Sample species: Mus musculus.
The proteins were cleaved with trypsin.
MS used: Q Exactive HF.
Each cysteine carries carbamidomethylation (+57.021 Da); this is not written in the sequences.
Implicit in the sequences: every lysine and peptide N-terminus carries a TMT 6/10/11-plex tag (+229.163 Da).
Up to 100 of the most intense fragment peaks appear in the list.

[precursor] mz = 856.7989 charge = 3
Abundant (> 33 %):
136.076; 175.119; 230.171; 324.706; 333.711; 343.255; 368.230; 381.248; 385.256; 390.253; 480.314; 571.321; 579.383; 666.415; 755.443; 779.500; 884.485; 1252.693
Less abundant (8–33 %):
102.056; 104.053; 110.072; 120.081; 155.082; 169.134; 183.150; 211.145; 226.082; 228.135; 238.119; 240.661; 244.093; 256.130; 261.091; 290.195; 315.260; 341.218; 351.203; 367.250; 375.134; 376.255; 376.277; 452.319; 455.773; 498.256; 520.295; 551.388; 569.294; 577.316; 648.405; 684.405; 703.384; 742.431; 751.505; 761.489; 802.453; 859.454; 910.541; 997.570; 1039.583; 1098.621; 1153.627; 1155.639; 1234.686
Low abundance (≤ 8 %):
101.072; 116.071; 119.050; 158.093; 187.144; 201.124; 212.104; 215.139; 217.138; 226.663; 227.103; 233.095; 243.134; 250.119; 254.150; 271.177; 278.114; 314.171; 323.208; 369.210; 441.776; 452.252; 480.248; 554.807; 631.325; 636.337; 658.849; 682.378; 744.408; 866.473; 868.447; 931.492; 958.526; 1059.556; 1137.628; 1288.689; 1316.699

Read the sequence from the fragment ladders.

Precursor (3+) at m/z 856.7989: neutral mass 2567.375 Da.

The y ions, taken from the C-terminus, build up from water plus a proton (19.018):
y1 175.119: +156.101 = R
y3 385.256: +210.137 = a gap, perhaps L/I + P
y 571.321: +186.065 = a gap, perhaps W, or A + D, or E + G
y 684.405: +113.084 = L/I
y 755.443: +71.038 = A
y 884.485: +129.042 = E
y 997.570: +113.085 = L/I
y 1098.621: +101.051 = T
y 1155.639: +57.018 = G
y 1252.693: +97.054 = P
MH+ - last y ion: 1315.69 = unidentified residues

We read the b series from the N-terminus, starting from a proton (1.007):
b1 343.255: +342.248 = L/I with the terminal +229.16
b2 480.314: +137.059 = H
b3 579.383: +99.069 = V
b4 666.415: +87.032 = S
b5 779.500: +113.085 = L/I
b6 910.541: +131.041 = M
b7 1039.583: +129.042 = E
b8 1153.627: +114.044 = N
b9 1316.699: +163.072 = Y

That gives LHVSLMENYPGTLEAL[gap 186.065][gap 210.137]R; these steps do not settle the rest. Leu and Ile weigh the same, so both are written L.

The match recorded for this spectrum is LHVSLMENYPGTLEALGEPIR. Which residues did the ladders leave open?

GE accounts for the 186.065 gap (calc. 186.064).
PI accounts for the 210.137 gap (calc. 210.137).
The peptide's calculated mass is 2567.362 Da.

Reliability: very strong
Explained peaks: b2 = 480.314, y12 = 1252.693, b4^2+ = 333.711, b4-H2O^2+ = 324.706, b5-H2O^2+ = 381.248, b4 = 666.415, y3 = 385.256, immonium Y = 136.076, tag ion = 230.171, b3 = 579.383, y7 = 755.443, b5^2+ = 390.253, b5 = 779.500, y1 = 175.119, y8 = 884.485, b1 = 343.255, y3-NH3 = 368.230, y5 = 571.321, b4-H2O = 648.405, y11 = 1155.639, int(PGT) = 256.130, y6 = 684.405, b8 = 1153.627, int(PG) = 155.082, b6 = 910.541, int(PI-CO) = 183.150, int(PGT-H2O) = 238.119, y9 = 997.570, b5-H2O = 761.489, b7^2+ = 520.295, immonium M = 104.053, immonium H = 110.072, b7 = 1039.583, b3^2+ = 290.195, b8^2+ = 577.316, int(ME) = 261.091, a5 = 751.505, a2 = 452.319, int(PI) = 211.145, int(MEN) = 375.134, a1 = 315.260, b6^2+ = 455.773, immonium E = 102.056, a3 = 551.388, int(PGTLEA) = 569.294, int(EN) = 244.093, b2^2+ = 240.661, int(PGTLE) = 498.256, y10 = 1098.621, int(EN-H2O) = 226.082, y12-H2O = 1234.686, y8-H2O = 866.473, int(LE) = 243.134, y1-NH3 = 158.093, int(ME-CO) = 233.095, int(TL) = 215.139, a9 = 1288.689, int(NY-CO) = 250.119, int(TL-CO) = 187.144, b9^2+ = 658.849, int(SL) = 201.124, y11-H2O = 1137.628, int(LEA) = 314.171, y2-NH3 = 271.177, int(NY) = 278.114, int(EP) = 227.103, b9 = 1316.699